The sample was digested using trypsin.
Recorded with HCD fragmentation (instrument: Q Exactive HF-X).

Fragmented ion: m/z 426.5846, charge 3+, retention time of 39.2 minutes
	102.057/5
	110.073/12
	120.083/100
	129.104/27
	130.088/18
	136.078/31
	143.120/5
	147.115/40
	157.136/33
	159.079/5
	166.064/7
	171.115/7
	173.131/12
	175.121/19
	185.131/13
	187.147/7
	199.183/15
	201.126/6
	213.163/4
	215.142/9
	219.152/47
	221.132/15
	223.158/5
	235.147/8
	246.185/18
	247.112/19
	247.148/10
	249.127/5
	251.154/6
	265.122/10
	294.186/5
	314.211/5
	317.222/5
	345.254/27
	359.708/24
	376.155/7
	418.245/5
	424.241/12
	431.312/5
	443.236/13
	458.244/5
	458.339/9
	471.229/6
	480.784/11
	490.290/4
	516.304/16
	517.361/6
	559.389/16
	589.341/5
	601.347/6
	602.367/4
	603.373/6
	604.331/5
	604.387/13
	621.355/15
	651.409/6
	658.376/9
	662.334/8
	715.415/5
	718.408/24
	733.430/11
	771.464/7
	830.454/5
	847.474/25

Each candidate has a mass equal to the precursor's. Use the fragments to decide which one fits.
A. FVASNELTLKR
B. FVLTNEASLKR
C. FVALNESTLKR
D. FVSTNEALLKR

Answer: C, FVALNESTLKR. Matching the b and y ions to the spectrum gives 4 for A, 3 for B, 8 for C and 3 for D.

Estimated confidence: 99%
What each peak is: imm. E 102.057, imm. F 120.083, y_1 175.121, a_2 219.152, b_2 247.148, y_5-NH3(2+) 294.186, y_7(2+) 424.241, y_8(2+) 480.784, y_9(2+) 516.304, y_5 604.387, y_6-H2O 715.415, y_6 733.430, y_7-NH3 830.454, y_7 847.474